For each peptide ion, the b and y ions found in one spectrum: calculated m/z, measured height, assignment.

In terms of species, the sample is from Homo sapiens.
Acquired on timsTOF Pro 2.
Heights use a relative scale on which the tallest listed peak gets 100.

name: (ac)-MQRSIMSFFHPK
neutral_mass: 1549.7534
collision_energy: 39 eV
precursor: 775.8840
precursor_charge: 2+
peaks:
  - [244.166, 69, "y2"]
  - [381.224, 40, "y3"]
  - [528.293, 62, "y4"]
  - [658.334, 100, "b5"]
  - [675.361, 43, "y5"]
  - [762.393, 73, "y6"]
  - [789.375, 44, "b6"]
  - [876.407, 69, "b7"]
  - [893.434, 40, "y7"]
  - [1023.475, 44, "b8"]
  - [1093.550, 16, "y9"]
  - [1170.543, 68, "b9"]
  - [1307.602, 51, "b10"]

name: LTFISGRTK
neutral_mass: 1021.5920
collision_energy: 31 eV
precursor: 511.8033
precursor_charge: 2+
peaks:
  - [215.139, 100, "b2"]
  - [461.283, 90, "y4"]
  - [475.292, 41, "b4"]
  - [548.315, 75, "y5"]
  - [661.399, 77, "y6"]
  - [808.468, 49, "y7"]
  - [909.515, 58, "y8"]

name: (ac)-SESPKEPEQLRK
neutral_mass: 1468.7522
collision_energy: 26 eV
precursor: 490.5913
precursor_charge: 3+
peaks:
  - [286.140, 39, "b5²⁺"]
  - [385.730, 42, "y6²⁺"]
  - [544.357, 43, "y4"]
  - [562.825, 54, "y9²⁺"]
  - [606.341, 100, "y10²⁺"]
  - [673.399, 29, "y5"]
  - [700.315, 33, "b6"]
  - [770.452, 39, "y6"]
  - [899.495, 45, "y7"]
  - [1027.589, 14, "y8"]

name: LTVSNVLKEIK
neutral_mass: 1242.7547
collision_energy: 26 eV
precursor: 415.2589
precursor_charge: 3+
peaks:
  - [389.239, 34, "y3"]
  - [465.785, 65, "y8²⁺"]
  - [515.319, 81, "y9²⁺"]
  - [517.334, 34, "y4"]
  - [614.351, 27, "b6"]
  - [630.419, 100, "y5"]
  - [729.487, 40, "y6"]
  - [843.530, 38, "y7"]
  - [930.562, 45, "y8"]
  - [984.572, 12, "b9"]

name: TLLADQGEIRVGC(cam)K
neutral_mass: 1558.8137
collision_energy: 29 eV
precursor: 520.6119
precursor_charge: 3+
peaks:
  - [215.139, 29, "b2"]
  - [364.165, 32, "y3"]
  - [366.713, 34, "y6²⁺"]
  - [431.234, 29, "y7²⁺"]
  - [459.745, 49, "y8²⁺"]
  - [463.233, 18, "y4"]
  - [523.774, 35, "y9²⁺"]
  - [581.288, 100, "y10²⁺"]
  - [616.806, 92, "y11²⁺"]
  - [619.334, 21, "y5"]
  - [627.346, 10, "b12²⁺"]
  - [673.348, 89, "y12²⁺"]
  - [729.890, 33, "y13²⁺"]
  - [732.419, 39, "y6"]
  - [861.461, 21, "y7"]
  - [918.483, 93, "y8"]
  - [1046.541, 18, "y9"]
  - [1161.568, 21, "y10"]
  - [1232.605, 11, "y11"]

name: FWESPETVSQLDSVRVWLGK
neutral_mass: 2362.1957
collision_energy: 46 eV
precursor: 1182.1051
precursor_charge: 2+
peaks:
  - [550.230, 39, "b4"]
  - [877.373, 93, "b7"]
  - [944.568, 41, "y8"]
  - [976.441, 42, "b8"]
  - [1059.595, 100, "y9"]
  - [1191.532, 43, "b10"]
  - [1387.769, 50, "y12"]
  - [1587.885, 30, "y14"]

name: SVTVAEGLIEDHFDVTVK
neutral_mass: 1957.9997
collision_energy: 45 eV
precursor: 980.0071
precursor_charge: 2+
peaks:
  - [561.324, 100, "y5"]
  - [1315.689, 53, "y11"]
  - [1372.711, 9, "y12"]
  - [1501.753, 81, "y13"]
  - [1572.790, 55, "y14"]

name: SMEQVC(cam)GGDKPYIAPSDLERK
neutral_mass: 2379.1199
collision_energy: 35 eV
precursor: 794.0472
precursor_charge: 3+
peaks:
  - [219.080, 54, "b2"]
  - [303.214, 49, "y2"]
  - [348.122, 42, "b3"]
  - [422.730, 100, "y7²⁺"]
  - [458.248, 74, "y8²⁺"]
  - [476.181, 93, "b4"]
  - [545.341, 39, "y4"]
  - [575.249, 31, "b5"]
  - [644.848, 58, "y11²⁺"]
  - [660.367, 37, "y5"]
  - [708.896, 71, "y12²⁺"]
  - [733.326, 65, "b13²⁺"]
  - [735.280, 41, "b6"]
  - [747.400, 10, "y6"]
  - [768.845, 70, "b14²⁺"]
  - [792.302, 54, "b7"]
  - [794.920, 91, "y14²⁺"]
  - [823.431, 75, "y15²⁺"]
  - [844.452, 81, "y7"]
  - [849.323, 6, "b8"]
  - [903.446, 62, "y16²⁺"]
  - [915.489, 27, "y8"]
  - [952.980, 65, "y17²⁺"]
  - [964.350, 48, "b9"]
  - [1017.010, 49, "y18²⁺"]
  - [1028.573, 37, "y9"]
  - [1081.531, 40, "y19²⁺"]
  - [1092.445, 14, "b10"]
  - [1189.498, 40, "b11"]
  - [1191.637, 26, "y10"]
  - [1465.645, 28, "b13"]
  - [1536.682, 32, "b14"]

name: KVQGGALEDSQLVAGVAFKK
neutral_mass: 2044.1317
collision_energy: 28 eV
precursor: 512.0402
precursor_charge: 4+
peaks:
  - [356.229, 58, "b3"]
  - [392.222, 56, "b8²⁺"]
  - [413.251, 37, "b4"]
  - [422.276, 38, "y3"]
  - [470.272, 41, "b5"]
  - [493.313, 27, "y4"]
  - [530.829, 54, "y10²⁺"]
  - [541.309, 62, "b6"]
  - [557.280, 12, "b11²⁺"]
  - [574.345, 67, "y11²⁺"]
  - [592.382, 29, "y5"]
  - [631.859, 43, "y12²⁺"]
  - [649.403, 66, "y6"]
  - [654.393, 70, "b7"]
  - [696.380, 85, "y13²⁺"]
  - [720.440, 56, "y7"]
  - [776.920, 37, "b16²⁺"]
  - [783.436, 27, "b8"]
  - [788.441, 38, "y15²⁺"]
  - [816.951, 54, "y16²⁺"]
  - [819.509, 100, "y8"]
  - [898.463, 44, "b9"]
  - [932.593, 35, "y9"]
  - [1060.651, 84, "y10"]
  - [1113.553, 19, "b11"]

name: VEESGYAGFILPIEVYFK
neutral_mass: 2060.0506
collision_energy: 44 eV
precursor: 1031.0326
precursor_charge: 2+
peaks:
  - [294.181, 58, "y2"]
  - [445.193, 51, "b4"]
  - [457.245, 61, "y3"]
  - [502.214, 45, "b5"]
  - [556.313, 54, "y4"]
  - [665.278, 46, "b6"]
  - [685.356, 55, "y5"]
  - [736.315, 100, "b7"]
  - [798.440, 12, "y6"]
  - [895.492, 55, "y7"]
  - [940.405, 24, "b9"]
  - [1008.576, 42, "y8"]
  - [1053.489, 36, "b10"]
  - [1121.661, 25, "y9"]
  - [1166.573, 30, "b11"]
  - [1268.729, 6, "y10"]
  - [1325.750, 34, "y11"]
  - [1396.787, 48, "y12"]
  - [1559.851, 26, "y13"]

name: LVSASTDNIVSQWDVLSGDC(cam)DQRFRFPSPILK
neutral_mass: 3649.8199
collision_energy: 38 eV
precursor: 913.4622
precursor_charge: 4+
peaks:
  - [213.160, 34, "b2"]
  - [300.192, 5, "b3"]
  - [371.229, 54, "b4"]
  - [458.261, 42, "b5"]
  - [559.309, 38, "b6"]
  - [674.336, 20, "b7"]
  - [694.912, 60, "y11²⁺"]
  - [788.378, 28, "b8"]
  - [832.440, 63, "y13²⁺"]
  - [901.463, 36, "b9"]
  - [918.465, 66, "y15²⁺"]
  - [961.981, 32, "y16²⁺"]
  - [1018.523, 49, "y17²⁺"]
  - [1087.563, 21, "b11"]
  - [1125.570, 75, "y19²⁺"]
  - [1218.610, 29, "y20²⁺"]
  - [1326.155, 34, "y22²⁺"]
  - [1375.690, 100, "y23²⁺"]
  - [1591.254, 13, "b28²⁺"]